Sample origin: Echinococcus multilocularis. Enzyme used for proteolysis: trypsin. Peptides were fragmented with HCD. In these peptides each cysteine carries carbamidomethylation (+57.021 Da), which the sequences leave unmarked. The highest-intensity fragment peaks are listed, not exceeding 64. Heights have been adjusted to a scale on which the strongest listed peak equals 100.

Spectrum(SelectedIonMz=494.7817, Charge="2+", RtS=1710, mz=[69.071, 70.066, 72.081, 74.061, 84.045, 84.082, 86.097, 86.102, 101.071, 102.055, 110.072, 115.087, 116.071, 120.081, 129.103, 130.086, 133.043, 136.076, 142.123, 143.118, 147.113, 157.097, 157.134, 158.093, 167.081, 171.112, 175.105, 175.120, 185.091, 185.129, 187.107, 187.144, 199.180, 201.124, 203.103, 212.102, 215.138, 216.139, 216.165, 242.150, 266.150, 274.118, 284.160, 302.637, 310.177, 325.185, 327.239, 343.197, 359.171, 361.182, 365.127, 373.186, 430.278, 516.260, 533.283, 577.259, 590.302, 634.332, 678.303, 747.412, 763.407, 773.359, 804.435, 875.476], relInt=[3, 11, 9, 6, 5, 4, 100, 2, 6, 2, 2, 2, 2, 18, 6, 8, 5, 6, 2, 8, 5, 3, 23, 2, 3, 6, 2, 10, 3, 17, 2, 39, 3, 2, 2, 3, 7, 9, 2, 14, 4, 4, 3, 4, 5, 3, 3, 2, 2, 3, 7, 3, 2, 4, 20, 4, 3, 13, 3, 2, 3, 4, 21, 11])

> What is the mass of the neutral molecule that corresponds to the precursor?
By the relation M = (m/z − 1.00728) × 2, M is 987.549 Da.

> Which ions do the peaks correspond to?
175.120 y1 | 533.283 y4 | 634.332 y5 | 747.412 y6 | 804.435 y7 | 875.476 y8 | 185.129 b2 | 242.150 b3 | 158.093 y1-NH3 | 516.260 y4-NH3 | 157.134 a2 | 143.118 int(GL-CO) | 171.112 int(GL) | 187.144 int(LT-CO) | 212.102 int(PN) | 215.138 int(LT) | 343.197 int(AGLT) | 359.171 int(PNF) | 70.066 immonium P | 74.061 immonium T | 86.097 immonium L/I | 120.081 immonium F

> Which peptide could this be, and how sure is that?
IAGLTPNFR (confidence 99%)

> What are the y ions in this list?
y1, y4, y5, y6, y7 and y8.